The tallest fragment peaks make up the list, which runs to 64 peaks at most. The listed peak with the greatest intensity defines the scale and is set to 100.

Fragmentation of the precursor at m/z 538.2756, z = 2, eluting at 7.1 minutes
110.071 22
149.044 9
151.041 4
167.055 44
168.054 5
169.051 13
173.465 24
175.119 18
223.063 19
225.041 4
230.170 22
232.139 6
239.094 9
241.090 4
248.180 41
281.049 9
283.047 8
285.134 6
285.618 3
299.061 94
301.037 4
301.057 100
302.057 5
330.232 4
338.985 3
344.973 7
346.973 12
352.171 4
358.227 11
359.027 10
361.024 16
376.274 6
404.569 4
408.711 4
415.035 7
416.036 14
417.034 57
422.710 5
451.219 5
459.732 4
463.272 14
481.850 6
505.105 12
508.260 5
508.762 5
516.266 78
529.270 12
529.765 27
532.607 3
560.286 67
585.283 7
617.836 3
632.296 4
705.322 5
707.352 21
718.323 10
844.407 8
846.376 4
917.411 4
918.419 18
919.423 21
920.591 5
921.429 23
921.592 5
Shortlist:
* [TMT6plex]-QSN[Deamidated]FHGR	strong, 95%
Elemental formula: C43[13C]4H71N14[15N]O14
Monoisotopic mass: 1074.5409 Da
Precursor mass error: -4.0 ppm
Matched intensity: 32%
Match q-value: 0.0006
Protein match: Mitochondrial outer membrane protein porin (CTHT_0063120, G0SEB1)
Observed mass: 1074.537 Da
Fragment annotation: 110.071 -> Imm-H | 175.119 -> y1 | 230.170 -> intact tag | 232.139 -> y2 | 330.232 -> a1 | 352.171 -> y3-NH3 | 358.227 -> b1 | 422.710 -> b5²⁺ | 451.219 -> b6²⁺ | 516.266 -> y4 | 529.270 -> p-H2O²⁺ | 529.765 -> p-NH3²⁺ | 560.286 -> b3 | 707.352 -> b4 | 718.323 -> y6 | 844.407 -> b5

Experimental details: The sample under study is from Thermochaetoides thermophila. Digested with trypsin. Setup: Q Exactive Plus, HCD.